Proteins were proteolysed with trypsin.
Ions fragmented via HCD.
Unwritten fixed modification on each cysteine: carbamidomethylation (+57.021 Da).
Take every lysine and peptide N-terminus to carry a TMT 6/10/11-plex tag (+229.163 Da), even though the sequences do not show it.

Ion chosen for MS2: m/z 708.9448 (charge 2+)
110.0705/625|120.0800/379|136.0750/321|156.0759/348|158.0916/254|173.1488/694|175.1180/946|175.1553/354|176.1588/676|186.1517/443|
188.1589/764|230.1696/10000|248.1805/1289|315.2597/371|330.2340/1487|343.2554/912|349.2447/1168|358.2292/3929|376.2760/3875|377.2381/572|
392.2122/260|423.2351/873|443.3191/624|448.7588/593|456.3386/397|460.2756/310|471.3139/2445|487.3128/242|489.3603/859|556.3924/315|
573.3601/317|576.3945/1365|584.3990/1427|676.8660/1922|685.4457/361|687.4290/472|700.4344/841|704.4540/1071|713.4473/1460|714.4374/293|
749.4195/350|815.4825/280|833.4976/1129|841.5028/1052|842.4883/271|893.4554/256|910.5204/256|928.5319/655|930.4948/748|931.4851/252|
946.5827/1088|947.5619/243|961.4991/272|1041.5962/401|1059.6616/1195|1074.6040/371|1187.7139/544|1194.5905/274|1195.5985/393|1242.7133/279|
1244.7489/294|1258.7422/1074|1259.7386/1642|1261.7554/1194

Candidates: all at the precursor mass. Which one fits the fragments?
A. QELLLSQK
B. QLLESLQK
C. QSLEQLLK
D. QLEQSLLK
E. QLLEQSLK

QLLEQSLK, option E. Looking at matched b and y ions, we get 6 for A, 10 for B, 6 for C, 8 for D and 13 for E.

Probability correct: 99%
Peak identities: tag ion (230.1696); b1 (358.2292); y1 (376.2760); b2 (471.3139); a1 (330.2340); b4 (713.4473); b3 (584.3990); y3 (576.3945); y7 (1059.6616); y5 (833.4976); y6 (946.5827); y4 (704.4540); b5 (841.5028); y2 (489.3603); precursor-NH3^2 (700.4344); b6 (928.5319); a2 (443.3191); y4-NH3 (687.4290); a4 (685.4457); y5-H2O (815.4825); b6-H2O (910.5204)